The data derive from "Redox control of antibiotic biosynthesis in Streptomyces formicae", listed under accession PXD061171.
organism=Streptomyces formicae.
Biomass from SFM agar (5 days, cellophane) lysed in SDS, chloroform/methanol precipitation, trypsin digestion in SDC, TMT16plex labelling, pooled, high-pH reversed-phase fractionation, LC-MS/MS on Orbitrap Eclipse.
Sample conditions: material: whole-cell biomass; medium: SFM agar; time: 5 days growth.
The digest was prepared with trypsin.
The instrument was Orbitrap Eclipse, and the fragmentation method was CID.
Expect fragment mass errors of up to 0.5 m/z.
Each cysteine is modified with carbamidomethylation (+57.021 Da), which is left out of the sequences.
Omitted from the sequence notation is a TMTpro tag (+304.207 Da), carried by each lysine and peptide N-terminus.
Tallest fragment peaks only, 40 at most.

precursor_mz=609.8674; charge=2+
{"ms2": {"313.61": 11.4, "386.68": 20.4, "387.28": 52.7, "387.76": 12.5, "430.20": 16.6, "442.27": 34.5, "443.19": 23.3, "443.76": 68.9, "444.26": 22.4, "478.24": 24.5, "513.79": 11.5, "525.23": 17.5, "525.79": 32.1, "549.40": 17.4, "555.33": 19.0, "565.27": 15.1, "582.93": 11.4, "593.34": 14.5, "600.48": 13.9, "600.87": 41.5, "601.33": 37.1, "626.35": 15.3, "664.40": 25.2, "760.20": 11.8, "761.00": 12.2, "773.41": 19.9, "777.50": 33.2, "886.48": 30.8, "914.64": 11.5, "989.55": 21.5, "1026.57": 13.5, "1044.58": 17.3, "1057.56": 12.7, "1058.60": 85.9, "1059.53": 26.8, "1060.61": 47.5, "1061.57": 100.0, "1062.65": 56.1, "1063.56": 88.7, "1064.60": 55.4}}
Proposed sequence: HLAFLSAR (99%)
PTMs: only the fixed ones | Calculated mass: 1217.7205 Da | Share of listed intensity explained: 32% | Source protein: Tricorn protease homolog (KY5_2665c, A0A291Q885) | Position in protein: 485-492 | Organism: Streptomyces formicae | Observed mass: 1217.720 Da
Peaks accounted for: 443.76 [b5++], 387.28 [b4++], 600.87 [precursor-H2O++], 442.27 [b1+], 777.50 [y7+], 886.48 [b5+], 664.40 [y6+], 773.41 [b4+], 555.33 [b2+], 1044.58 [b7+], 626.35 [b3+], 593.34 [y5+], 1026.57 [b7-H2O+]